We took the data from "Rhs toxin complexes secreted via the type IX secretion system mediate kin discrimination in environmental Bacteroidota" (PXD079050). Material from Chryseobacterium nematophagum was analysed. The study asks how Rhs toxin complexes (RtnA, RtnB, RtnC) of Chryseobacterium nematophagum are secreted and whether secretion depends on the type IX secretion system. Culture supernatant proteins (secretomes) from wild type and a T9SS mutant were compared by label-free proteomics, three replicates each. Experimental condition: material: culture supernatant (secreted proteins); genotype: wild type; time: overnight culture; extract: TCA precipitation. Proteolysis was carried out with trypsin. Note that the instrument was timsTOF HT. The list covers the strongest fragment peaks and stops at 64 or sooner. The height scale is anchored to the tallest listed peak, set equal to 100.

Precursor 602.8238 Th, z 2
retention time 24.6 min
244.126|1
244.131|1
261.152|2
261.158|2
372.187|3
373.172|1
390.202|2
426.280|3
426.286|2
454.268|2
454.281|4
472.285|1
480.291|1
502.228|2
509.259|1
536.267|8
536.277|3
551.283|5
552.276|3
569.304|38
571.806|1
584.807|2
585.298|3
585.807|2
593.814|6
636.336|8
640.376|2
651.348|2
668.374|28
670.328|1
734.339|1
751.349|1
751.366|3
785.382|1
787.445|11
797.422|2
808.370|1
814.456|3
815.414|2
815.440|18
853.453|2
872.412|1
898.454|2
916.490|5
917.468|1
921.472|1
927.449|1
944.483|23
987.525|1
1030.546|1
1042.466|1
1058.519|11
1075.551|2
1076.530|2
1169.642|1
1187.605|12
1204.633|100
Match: RPTVN[+0.9840]VFENK, probability 0.99
Modified residues: deamidation on N5
Chemical formula: C53H85N15O17
Theoretical neutral mass: 1203.6248 Da
Precursor mass error: +6.9 ppm
Share of listed intensity explained: 79%
Backbone bonds with an ion: 6 of 9
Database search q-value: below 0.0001
Neutral mass: 1203.633 Da
Stretches of unproven order: R1-V4
Assigned peaks: [(244.131, "y2-NH3+"), (261.158, "y2+"), (372.187, "y3-H2O+"), (373.172, "y3-NH3+"), (390.202, "y3+"), (426.286, "a4+"), (454.281, "b4+"), (552.276, "b5-NH3+"), (569.304, "b5+"), (593.814, "precursor-H2O++"), (636.336, "y5+"), (640.376, "a6+"), (651.348, "b6-NH3+"), (668.374, "b6+"), (734.339, "y6-NH3+"), (751.366, "y6+"), (787.445, "a7+"), (797.422, "b7-H2O+"), (815.440, "b7+"), (916.490, "a8+"), (927.449, "b8-NH3+"), (944.483, "b8+"), (1058.519, "b9+"), (1204.633, "precursor+")]